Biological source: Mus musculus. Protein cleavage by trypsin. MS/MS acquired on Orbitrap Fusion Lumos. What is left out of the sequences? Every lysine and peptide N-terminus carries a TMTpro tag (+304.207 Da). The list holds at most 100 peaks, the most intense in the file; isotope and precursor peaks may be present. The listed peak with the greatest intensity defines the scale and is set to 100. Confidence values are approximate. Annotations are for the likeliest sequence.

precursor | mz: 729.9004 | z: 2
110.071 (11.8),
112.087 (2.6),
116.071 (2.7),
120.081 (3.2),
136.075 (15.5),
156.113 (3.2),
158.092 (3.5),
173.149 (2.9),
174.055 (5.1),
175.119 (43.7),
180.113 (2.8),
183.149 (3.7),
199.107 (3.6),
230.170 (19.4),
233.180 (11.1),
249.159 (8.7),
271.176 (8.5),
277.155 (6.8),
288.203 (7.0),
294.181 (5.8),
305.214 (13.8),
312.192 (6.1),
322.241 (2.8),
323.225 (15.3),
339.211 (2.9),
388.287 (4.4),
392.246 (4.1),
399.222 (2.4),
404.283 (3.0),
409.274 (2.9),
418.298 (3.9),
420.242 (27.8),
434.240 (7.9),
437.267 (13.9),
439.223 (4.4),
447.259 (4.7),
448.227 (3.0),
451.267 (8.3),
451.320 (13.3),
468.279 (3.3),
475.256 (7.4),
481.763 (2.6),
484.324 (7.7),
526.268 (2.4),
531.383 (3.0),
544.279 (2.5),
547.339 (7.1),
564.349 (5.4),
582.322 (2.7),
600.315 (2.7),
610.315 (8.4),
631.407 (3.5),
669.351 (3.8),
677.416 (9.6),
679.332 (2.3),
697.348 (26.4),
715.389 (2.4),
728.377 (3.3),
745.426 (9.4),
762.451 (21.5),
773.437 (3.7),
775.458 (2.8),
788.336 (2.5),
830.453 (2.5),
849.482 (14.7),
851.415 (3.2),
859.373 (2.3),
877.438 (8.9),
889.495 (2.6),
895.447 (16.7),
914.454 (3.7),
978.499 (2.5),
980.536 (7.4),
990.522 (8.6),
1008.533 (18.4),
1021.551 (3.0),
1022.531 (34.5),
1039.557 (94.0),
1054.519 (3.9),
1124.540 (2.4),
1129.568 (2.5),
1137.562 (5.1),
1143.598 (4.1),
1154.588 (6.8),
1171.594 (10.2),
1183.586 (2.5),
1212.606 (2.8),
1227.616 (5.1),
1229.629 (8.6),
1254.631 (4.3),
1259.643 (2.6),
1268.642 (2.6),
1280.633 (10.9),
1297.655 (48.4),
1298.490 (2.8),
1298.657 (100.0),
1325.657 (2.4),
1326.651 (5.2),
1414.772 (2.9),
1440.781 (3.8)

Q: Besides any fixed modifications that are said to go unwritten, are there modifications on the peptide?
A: Yes, list oxidation to kynurenine on W2.

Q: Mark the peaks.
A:
175.119  y1 +R
288.203  y2 +I
451.267  y3 +Y
564.349  y4 +L
762.451  y6 +PT
849.482  y7 +S
1039.557  y8 +W[Trp->Kynurenin]
420.242  b1 +D
610.315  b2 +W[Trp->Kynurenin]
697.348  b3 +S
895.447  b5 +PT
1008.533  b6 +L
1171.594  b7 +Y
158.092  y1-NH3
271.176  y2-NH3
434.240  y3-NH3
745.426  y6-NH3
1021.551  y8-H2O
1022.531  y8-NH3
679.332  b3-H2O
877.438  b5-H2O
990.522  b6-H2O
392.246  a1
582.322  a2
669.351  a3
980.536  a6
1143.598  a7
199.107  int PT
249.159  int LY-CO
277.155  int LY
294.181  int PTL-H2O
312.192  int PTL
399.222  int SPTL
475.256  int PTLY
112.087  Imm-R-NH3
136.075  Imm-Y
305.214  tag ion

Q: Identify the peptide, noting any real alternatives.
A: DW[Trp->Kynurenin]SPTLYIR [high, 90%]